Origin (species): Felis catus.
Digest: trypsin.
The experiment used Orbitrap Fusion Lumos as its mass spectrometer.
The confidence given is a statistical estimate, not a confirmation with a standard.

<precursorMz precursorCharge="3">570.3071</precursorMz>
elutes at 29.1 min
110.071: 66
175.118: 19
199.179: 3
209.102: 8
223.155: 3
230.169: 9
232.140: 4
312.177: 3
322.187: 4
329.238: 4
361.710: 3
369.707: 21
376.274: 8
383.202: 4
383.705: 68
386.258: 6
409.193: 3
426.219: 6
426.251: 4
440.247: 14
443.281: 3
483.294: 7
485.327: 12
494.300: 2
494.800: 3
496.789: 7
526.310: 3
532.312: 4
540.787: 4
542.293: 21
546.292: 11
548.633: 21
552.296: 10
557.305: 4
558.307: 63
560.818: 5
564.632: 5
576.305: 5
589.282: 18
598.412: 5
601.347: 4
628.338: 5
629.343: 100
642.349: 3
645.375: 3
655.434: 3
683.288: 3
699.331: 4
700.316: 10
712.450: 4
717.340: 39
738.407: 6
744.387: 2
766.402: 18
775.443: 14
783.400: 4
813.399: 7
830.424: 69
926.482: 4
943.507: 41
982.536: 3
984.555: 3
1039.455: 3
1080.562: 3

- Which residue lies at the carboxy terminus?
  Arginine (R)

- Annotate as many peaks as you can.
  Imm-H 110.071, y1 175.118, int(AH) 209.102, cleaved tag 230.169, y2 312.177, int(AHL) 322.187, b1 329.238, b5^2 383.705, y3-NH3 409.193, y3 426.219, b2-NH3 426.251, b6^2 440.247, b2 443.281, b7^2 496.789, y8^2 540.787, b3 558.307, b8^2 560.818, parent-NH3^3 564.632, y9^2 576.305, y4 589.282, a4 601.347, b4 629.343, b9^2 642.349, y5-NH3 700.316, y5 717.340, a5 738.407, b5 766.402, y6-NH3 813.399, y6 830.424, y7-NH3 926.482, y7 943.507, y8 1080.562

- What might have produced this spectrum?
  (tmt)-VNDAHLLQYNHR [99%]

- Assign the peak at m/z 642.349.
  For m/z 642.349, the assignment is b9^2: the first 9 residues (VNDAHLLQY), charge 2+.

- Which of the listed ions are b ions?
  b1, b2, b3, b4, b5, b6, b7, b8 and b9.

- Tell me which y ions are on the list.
  y1, y2, y3, y4, y5, y6, y7, y8 and y9.